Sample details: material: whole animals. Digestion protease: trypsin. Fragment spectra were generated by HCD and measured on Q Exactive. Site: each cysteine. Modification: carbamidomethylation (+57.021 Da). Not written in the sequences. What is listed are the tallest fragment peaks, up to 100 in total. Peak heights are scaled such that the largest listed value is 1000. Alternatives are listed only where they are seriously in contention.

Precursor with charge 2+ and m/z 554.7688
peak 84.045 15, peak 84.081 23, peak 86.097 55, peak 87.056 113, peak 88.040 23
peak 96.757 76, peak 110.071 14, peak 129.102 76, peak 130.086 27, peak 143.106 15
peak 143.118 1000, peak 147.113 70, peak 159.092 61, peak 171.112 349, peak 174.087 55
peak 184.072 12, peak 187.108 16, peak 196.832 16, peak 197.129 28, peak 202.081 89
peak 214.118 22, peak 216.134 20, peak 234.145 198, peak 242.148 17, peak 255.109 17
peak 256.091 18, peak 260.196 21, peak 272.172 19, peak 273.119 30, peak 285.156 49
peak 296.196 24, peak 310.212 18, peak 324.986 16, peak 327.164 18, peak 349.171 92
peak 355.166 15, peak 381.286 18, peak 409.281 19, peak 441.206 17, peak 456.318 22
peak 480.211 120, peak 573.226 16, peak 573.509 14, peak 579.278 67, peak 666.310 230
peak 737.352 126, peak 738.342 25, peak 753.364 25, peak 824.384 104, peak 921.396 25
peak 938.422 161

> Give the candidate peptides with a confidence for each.
* AVNSASVMDSK, confident

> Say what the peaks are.
Imm-K-NH3 84.081, Imm-N 87.056, Imm-D 88.040, y_1-H2O 129.102, y_1-NH3 130.086, a_2 143.118, y_1 147.113, b_2 171.112, internal-NS-CO 174.087, internal-NS-H2O 184.072, internal-SV 187.108, internal-NS 202.081, internal-VN 214.118, y_2-H2O 216.134, y_2 234.145, internal-NSA-H2O 255.109, internal-NSA 273.119, b_3 285.156, y_3 349.171, y_4 480.211, y_5 579.278, y_6 666.310, y_7 737.352, y_8 824.384, y_9-NH3 921.396, y_9 938.422

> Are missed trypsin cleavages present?
None present.

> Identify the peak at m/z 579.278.
m/z 579.278 is y_5: the last 5 residues (VMDSK), charge 1+.

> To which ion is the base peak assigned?
It is a_2 at m/z 143.118: the first 2 residues (AV), charge 1+, minus CO.

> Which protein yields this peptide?
MSP domain-containing protein (TRIADDRAFT_52486, B3RIQ2, Trichoplax adhaerens), residues 108 to 118.